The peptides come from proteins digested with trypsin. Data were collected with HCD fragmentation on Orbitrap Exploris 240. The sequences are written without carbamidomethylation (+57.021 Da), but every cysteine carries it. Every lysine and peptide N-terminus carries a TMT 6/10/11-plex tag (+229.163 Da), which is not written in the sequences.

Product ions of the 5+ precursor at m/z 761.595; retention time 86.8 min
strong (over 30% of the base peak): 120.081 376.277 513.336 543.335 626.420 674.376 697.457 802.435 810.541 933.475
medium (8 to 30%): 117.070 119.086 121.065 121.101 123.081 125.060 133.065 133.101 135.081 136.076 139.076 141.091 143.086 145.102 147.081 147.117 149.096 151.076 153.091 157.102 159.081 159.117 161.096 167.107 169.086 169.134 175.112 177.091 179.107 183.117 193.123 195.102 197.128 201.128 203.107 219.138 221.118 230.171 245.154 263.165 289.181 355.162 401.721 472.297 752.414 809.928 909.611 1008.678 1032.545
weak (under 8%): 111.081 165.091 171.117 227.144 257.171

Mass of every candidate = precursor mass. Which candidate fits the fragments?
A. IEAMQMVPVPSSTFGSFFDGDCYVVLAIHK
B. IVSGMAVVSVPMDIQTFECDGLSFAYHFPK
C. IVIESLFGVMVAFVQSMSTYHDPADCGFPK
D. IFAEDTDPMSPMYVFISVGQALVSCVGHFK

A. Matched b and y ions: 16 for A, 1 for B, 1 for C and 1 for D.

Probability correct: 99%
Peak assignments: 802.435 b_5, 120.081 immonium F, 513.336 y_2, 933.475 b_6, 543.335 b_3, 697.457 y_4, 674.376 b_4, 376.277 y_1, 626.420 y_3, 810.541 y_5, 909.611 y_6, 1032.545 b_7, 169.134 int(VP-CO), 136.076 immonium Y, 1008.678 y_7, 230.171 whole tag, 809.928 y_12^2, 752.414 y_11^2, 197.128 int(VP), 472.297 b_2, 257.171 y_2^2